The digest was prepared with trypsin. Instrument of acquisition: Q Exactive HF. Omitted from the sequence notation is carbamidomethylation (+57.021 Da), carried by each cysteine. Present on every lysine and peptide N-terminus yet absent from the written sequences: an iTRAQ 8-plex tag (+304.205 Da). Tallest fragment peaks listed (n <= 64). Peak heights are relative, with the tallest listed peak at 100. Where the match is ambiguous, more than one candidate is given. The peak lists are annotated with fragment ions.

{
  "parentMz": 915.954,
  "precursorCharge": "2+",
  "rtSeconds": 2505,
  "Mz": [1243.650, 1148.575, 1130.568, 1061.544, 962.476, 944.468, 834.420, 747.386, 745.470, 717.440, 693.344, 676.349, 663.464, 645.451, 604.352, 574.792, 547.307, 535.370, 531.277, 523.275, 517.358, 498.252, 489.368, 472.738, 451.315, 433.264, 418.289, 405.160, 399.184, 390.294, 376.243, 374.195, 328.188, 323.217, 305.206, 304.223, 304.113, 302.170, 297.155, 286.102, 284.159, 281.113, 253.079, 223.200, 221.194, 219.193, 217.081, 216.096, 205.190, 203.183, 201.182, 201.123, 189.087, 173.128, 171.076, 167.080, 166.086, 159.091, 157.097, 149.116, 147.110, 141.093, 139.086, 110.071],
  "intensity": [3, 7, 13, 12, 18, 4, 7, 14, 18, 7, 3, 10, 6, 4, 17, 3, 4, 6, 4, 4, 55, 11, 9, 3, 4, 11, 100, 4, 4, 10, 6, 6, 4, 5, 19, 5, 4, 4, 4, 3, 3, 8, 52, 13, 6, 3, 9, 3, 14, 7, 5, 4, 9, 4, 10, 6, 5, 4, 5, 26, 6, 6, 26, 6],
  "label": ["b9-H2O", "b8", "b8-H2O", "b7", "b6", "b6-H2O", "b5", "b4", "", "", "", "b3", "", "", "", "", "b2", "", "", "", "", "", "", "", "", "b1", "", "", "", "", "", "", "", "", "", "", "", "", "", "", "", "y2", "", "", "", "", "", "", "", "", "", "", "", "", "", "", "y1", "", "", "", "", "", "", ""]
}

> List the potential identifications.
QNEASQVSITSTDF (99%)

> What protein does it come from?
Chymotrypsin BI (Q00871), residues 105 to 118 (other genes whose proteins hold it: 2).

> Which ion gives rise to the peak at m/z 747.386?
The annotation at m/z 747.386 is b4, which stands for the first 4 residues (QNEA), charge 1+.